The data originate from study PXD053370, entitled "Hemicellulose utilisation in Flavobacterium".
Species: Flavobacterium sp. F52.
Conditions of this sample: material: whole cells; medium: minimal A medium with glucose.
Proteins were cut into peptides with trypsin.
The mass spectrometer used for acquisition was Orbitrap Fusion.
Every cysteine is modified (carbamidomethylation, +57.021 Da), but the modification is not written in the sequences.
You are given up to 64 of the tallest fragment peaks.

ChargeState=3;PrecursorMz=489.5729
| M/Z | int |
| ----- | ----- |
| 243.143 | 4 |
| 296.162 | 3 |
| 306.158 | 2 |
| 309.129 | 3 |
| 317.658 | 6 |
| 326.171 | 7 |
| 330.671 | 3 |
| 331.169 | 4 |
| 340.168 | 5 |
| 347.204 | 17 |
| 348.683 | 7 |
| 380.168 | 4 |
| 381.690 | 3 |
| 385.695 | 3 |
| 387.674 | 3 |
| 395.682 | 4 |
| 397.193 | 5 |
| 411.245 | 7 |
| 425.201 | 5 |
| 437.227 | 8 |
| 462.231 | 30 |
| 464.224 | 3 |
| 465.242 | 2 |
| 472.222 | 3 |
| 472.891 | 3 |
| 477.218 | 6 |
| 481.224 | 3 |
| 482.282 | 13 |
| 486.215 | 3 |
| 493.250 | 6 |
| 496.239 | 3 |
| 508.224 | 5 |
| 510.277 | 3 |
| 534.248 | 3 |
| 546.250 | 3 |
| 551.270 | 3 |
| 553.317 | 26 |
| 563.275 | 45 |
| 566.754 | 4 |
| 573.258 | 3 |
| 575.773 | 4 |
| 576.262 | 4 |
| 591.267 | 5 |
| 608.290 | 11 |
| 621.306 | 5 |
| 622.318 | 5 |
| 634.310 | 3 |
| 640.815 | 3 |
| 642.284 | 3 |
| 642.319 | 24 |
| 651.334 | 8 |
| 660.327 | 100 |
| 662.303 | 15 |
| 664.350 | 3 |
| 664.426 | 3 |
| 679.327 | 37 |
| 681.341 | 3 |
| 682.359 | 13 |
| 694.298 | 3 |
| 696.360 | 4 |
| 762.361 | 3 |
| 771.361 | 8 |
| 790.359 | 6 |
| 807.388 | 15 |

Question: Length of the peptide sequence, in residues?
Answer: Number of residues: 13.

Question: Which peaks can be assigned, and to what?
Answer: y3 +TAR at 347.204, y4 +D at 462.231, y5 +T at 563.275, y6 +P at 660.327, y6++ at 330.671, y12++ at 640.815, b3 +WLH at 437.227, b4 +N at 551.270, b5 +G at 608.290, b6 +A at 679.327, b6++ at 340.168, b7 +Q at 807.388, y5-NH3 at 546.250, y6-H2O at 642.319, y7-NH3 at 771.361, y7-H2O++ at 385.695, b4-NH3 at 534.248, b5-NH3 at 591.267, b6-NH3 at 662.303, b7-NH3 at 790.359, b7-NH3++ at 395.682, a6 at 651.334, int. HNG at 309.129, int. HNGA at 380.168, int. PTDTA at 486.215

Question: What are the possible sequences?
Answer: WLHNGAQPTDTAR (99%)

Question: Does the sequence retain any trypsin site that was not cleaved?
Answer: No missed sites.

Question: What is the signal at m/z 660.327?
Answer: That's y6 at m/z 660.327, in other words the last 6 residues (PTDTAR), charge 1+.

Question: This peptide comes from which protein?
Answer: Small ribosomal subunit protein bS16 (rpsP, A0A1G5BCA0, Flavobacterium anhuiense), residues 59 to 71.